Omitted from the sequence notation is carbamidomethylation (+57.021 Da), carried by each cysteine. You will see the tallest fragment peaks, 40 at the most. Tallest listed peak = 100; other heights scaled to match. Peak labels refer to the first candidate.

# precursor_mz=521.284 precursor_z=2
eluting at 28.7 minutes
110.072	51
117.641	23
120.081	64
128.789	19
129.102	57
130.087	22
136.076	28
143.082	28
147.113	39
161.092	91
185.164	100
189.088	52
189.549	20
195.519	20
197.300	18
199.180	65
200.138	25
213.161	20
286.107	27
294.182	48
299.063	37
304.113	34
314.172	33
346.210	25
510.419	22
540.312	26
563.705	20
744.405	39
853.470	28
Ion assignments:
ion	m/z
y(1)	147.113
y(2)	294.182
y(4)	540.312
y(7)	853.470
b(2)	189.088
b(3)	304.113
y(1)-H2O	129.102
y(1)-NH3	130.087
b(3)-H2O	286.107
a(2)	161.092
int DVV	314.172
int VVF	346.210
imm(F)	120.081
Ranked matches:
#1 TSDVVFVFK (very high, 99%)
Mods: none | Theoretical neutral mass: 1040.5542 Da | Explained intensity: 50% | Cleavages seen: 5 of 8 | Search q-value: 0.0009 | Protein: FACT complex subunit (H312_00558, A0A059F4I1) | Protein's organism: Anncaliia algerae

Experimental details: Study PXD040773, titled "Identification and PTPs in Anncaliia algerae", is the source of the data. Sample: Anncaliia algerae. Recorded for this sample: material: purified polar tubes from germinated spores; extract: sequential extract: 2.5% SDS, then 2.5% SDS with 100 mM DTT. The sample was digested using trypsin. Instrument = Q Exactive HF; fragmentation = HCD.